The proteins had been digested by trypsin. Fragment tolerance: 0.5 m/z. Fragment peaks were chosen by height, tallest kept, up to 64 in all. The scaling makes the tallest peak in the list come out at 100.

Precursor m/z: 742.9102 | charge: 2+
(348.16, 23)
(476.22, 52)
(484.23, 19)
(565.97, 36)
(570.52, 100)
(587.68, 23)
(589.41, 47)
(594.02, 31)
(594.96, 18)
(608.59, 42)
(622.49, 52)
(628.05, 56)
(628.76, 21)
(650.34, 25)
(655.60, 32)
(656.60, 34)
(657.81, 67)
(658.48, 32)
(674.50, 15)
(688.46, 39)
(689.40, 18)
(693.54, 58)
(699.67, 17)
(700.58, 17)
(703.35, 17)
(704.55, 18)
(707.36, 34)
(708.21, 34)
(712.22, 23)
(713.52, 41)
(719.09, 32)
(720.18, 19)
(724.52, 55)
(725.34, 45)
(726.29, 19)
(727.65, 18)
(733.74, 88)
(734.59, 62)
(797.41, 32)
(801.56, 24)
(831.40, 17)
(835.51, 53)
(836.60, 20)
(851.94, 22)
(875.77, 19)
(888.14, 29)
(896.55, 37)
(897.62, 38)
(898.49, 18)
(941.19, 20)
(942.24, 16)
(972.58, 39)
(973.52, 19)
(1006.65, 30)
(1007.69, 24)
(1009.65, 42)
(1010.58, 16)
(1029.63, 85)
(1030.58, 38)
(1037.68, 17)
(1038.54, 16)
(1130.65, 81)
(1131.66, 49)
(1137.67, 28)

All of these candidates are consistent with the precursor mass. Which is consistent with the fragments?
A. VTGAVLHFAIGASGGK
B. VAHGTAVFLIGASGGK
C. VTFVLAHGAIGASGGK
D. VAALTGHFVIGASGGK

D
The number of matched b and y ions is 7 for A, 8 for B, 8 for C and 17 for D.

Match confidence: 99%
Fragment assignments: 348.16 (y(4)+); 476.22 (y(6)+); 565.97 (y(12)++); 589.41 (y(7)+); 650.34 (b(7)+); 657.81 (y(14)++); 688.46 (y(8)+); 689.40 (y(8)+ iso1); 693.54 (y(15)++); 733.74 (parent-H2O++); 797.41 (b(8)+); 835.51 (y(9)+); 836.60 (y(9)+ iso1); 896.55 (b(9)+); 972.58 (y(10)+); 973.52 (y(10)+ iso1); 1009.65 (b(10)+); 1010.58 (b(10)+ iso1); 1029.63 (y(11)+); 1030.58 (y(11)+ iso1); 1130.65 (y(12)+); 1131.66 (y(12)+ iso1); 1137.67 (b(12)+)